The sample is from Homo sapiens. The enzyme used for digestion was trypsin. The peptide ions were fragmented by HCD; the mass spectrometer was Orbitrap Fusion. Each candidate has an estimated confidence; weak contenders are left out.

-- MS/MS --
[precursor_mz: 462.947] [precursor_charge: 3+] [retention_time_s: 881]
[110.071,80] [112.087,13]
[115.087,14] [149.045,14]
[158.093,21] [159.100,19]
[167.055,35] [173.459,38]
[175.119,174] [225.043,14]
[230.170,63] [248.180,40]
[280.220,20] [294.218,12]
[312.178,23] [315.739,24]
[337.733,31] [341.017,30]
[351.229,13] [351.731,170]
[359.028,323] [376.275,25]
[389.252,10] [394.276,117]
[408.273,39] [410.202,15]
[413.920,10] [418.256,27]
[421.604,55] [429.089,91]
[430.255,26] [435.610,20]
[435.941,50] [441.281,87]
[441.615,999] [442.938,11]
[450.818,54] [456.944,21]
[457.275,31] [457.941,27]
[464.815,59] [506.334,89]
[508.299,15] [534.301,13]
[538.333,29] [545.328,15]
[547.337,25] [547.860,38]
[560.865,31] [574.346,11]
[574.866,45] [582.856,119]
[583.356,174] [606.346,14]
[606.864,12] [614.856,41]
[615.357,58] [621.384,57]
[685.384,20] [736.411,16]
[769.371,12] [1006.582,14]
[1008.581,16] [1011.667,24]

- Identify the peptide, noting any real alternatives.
  1. [TMT6plex]-K[TMT6plex]DILM[Oxidation]HR	0.99

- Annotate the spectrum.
  * 175.119 = y(1)
* 312.178 = y(2)
* 685.384 = y(5)
* 294.218 = b(1)^2
* 351.731 = b(2)^2
* 408.273 = b(3)^2
* 464.815 = b(4)^2
* 538.333 = b(5)^2
* 606.864 = b(6)^2
* 158.093 = y(1)-NH3
* 508.299 = y(4)-CH4SO
* 621.384 = y(5)-CH4SO
* 736.411 = y(6)-CH4SO
* 441.615 = p-CH4SO^3
* 456.944 = p-H2O^3
* 457.275 = p-NH3^3
* 110.071 = imm(H)
* 112.087 = imm(R-NH3)
* 230.170 = whole tag

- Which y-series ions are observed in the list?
  y1, y2 and y5.